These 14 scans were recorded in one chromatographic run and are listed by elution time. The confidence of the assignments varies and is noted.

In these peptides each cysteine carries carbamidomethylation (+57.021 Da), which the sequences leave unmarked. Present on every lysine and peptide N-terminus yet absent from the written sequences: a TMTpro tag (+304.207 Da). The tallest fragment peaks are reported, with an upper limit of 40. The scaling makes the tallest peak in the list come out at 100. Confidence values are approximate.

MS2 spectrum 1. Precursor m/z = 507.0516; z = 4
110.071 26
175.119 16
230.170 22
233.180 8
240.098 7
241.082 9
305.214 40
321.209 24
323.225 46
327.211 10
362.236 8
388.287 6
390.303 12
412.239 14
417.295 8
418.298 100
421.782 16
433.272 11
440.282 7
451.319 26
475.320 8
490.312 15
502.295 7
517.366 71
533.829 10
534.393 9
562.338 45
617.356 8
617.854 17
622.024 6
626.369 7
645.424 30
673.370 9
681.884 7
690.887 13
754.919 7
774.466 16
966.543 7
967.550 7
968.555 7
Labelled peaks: no assignments
First choice: not identified
Precursor neutral mass: 2024.177 Da

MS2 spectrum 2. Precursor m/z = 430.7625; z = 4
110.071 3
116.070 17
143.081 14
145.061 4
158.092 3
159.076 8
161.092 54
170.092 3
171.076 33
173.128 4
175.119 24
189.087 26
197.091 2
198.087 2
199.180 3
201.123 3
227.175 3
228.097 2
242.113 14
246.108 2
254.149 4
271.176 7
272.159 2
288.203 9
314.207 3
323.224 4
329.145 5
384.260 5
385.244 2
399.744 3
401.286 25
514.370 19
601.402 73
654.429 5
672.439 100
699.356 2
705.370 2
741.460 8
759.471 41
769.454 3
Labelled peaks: no assignments
First choice: not identified
Precursor neutral mass: 1719.021 Da

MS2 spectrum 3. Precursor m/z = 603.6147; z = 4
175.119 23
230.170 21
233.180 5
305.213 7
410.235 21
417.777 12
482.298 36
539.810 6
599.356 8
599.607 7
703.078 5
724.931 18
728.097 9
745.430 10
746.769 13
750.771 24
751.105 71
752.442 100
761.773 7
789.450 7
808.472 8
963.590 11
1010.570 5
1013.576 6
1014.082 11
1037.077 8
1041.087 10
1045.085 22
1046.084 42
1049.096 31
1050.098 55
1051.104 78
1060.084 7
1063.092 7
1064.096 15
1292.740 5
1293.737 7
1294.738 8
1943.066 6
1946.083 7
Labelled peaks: no assignments
First choice: unknown
Precursor neutral mass: 2410.430 Da

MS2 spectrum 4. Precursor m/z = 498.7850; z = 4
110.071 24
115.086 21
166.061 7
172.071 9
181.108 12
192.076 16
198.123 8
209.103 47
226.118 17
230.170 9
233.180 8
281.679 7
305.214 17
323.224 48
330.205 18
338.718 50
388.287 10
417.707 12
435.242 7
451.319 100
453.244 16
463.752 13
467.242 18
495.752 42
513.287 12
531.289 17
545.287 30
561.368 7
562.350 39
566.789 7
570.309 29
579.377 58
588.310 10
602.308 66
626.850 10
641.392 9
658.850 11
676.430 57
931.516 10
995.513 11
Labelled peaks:
mz,ion
451.319,y1 +K
579.377,y2 +Q
676.430,y3 +P
338.718,y3++
417.707,b5++
467.242,b6++ +V
495.752,b7++ +G
545.287,b8++ +V
602.308,b9++ +N
658.850,b10++ +L
561.368,y2-H2O
562.350,y2-NH3
281.679,y2-NH3++
330.205,y3-NH3++
198.123,internal-PQ-CO
226.118,internal-PQ
453.244,internal-NLPQ
110.071,imm. H
305.214,tag ion
First choice: AHSSM[Oxidation]VGVNLPQK (confidence 95%)
Formula: C74[13C]14H148N20[15N]4O25S; Precursor neutral mass: 1991.111 Da

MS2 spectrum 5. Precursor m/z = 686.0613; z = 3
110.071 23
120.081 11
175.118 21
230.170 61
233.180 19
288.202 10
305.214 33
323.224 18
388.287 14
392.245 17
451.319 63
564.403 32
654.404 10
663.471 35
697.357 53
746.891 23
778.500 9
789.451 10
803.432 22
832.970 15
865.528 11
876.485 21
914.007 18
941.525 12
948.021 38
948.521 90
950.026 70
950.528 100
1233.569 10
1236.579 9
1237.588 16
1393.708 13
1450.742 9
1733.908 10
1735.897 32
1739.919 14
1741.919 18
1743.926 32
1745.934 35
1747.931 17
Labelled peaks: no assignments
First choice: no confident match
Precursor neutral mass: 2055.162 Da

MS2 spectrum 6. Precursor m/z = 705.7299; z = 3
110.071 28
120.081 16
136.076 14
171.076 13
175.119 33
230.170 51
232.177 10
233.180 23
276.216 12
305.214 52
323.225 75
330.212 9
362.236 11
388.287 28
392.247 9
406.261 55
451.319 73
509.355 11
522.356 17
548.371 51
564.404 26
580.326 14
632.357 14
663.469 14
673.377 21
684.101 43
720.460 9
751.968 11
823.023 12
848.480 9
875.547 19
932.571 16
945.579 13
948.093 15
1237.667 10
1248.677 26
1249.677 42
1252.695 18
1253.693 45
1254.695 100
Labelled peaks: no assignments
First choice: no confident match
Precursor neutral mass: 2114.168 Da

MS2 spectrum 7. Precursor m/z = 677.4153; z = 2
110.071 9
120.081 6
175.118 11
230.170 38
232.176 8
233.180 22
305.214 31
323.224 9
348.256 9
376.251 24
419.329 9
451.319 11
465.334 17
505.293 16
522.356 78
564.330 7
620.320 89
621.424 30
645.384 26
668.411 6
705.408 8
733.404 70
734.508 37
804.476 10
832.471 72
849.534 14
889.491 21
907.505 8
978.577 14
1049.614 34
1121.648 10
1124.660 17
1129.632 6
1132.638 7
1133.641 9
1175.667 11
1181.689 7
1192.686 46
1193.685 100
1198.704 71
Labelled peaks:
mz,ion
451.319,y1 +K
621.424,y3 +GL
734.508,y4 +L
849.534,y5 +D
978.577,y6 +E
376.251,b1 +A
505.293,b2 +E
620.320,b3 +D
733.404,b4 +L
348.256,a1
705.408,a4
668.411,precursor-H2O++
305.214,tag ion
First choice: AEDLGLK (confidence 85%)
Formula: C48[13C]14H106N10[15N]4O18; Precursor neutral mass: 1352.816 Da

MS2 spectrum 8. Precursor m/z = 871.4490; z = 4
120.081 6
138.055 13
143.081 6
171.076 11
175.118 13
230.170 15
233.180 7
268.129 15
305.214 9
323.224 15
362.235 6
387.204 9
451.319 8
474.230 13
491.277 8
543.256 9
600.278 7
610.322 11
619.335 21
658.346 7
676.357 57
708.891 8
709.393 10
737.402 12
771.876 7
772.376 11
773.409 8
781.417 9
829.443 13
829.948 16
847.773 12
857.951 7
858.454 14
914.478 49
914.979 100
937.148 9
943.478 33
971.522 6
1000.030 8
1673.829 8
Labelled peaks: no assignments
First choice: no peptide assigned
Precursor neutral mass: 3481.767 Da

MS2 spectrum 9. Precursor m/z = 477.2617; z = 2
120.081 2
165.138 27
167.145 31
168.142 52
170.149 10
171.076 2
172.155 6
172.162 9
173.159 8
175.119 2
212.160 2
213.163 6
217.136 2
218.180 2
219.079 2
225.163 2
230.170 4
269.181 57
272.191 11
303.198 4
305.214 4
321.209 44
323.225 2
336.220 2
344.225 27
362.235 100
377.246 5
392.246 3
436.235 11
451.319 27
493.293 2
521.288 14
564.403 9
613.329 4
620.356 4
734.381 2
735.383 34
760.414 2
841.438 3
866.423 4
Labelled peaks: no assignments
First choice: not identified
Precursor neutral mass: 952.509 Da

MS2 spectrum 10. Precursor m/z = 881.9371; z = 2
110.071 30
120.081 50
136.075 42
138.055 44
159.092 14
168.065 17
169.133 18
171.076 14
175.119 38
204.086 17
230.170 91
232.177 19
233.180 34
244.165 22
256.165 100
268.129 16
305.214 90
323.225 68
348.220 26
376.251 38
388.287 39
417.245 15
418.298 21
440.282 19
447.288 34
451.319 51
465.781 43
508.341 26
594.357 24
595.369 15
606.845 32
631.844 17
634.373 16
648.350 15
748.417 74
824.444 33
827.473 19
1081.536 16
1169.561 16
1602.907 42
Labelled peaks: no assignments
First choice: no peptide assigned
Precursor neutral mass: 1761.860 Da

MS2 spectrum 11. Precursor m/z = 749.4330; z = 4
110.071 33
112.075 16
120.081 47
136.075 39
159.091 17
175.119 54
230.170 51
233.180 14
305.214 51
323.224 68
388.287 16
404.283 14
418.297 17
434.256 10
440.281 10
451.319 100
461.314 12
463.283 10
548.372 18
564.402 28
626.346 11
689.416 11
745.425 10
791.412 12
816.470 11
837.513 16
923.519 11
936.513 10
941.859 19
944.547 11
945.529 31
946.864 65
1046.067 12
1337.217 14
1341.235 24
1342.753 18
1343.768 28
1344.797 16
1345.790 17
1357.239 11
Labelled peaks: no assignments
First choice: unknown
Precursor neutral mass: 2993.703 Da

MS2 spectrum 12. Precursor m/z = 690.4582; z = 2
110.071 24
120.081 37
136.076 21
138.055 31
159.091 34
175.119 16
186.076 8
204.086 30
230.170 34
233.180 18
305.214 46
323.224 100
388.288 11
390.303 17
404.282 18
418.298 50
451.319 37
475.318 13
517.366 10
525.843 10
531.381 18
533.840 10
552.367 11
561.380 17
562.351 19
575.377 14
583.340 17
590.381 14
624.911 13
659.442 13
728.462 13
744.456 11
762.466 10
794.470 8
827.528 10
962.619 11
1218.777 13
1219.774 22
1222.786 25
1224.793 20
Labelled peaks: no assignments
First choice: unknown
Precursor neutral mass: 1378.902 Da

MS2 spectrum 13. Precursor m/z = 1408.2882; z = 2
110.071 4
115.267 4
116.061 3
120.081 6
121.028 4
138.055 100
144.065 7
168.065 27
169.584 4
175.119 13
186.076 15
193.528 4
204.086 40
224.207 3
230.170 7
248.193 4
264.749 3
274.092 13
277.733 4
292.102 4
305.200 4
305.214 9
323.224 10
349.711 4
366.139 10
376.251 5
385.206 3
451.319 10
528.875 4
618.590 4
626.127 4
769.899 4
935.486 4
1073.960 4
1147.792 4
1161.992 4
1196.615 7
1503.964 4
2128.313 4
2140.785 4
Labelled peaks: no assignments
First choice: not identified
Precursor neutral mass: 2814.562 Da

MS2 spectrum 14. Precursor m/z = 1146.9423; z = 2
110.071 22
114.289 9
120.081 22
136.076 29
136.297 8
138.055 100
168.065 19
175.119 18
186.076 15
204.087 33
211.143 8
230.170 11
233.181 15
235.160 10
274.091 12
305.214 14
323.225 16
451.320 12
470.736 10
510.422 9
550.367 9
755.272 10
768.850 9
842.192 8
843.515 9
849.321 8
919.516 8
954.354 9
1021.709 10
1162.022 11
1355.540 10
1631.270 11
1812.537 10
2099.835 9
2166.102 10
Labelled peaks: no assignments
First choice: no reliable match
Precursor neutral mass: 2291.870 Da

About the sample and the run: In terms of species, the sample is from Homo sapiens. Digested with trypsin. Mass spectrometer: Orbitrap Exploris 480. Fragmentation method: HCD.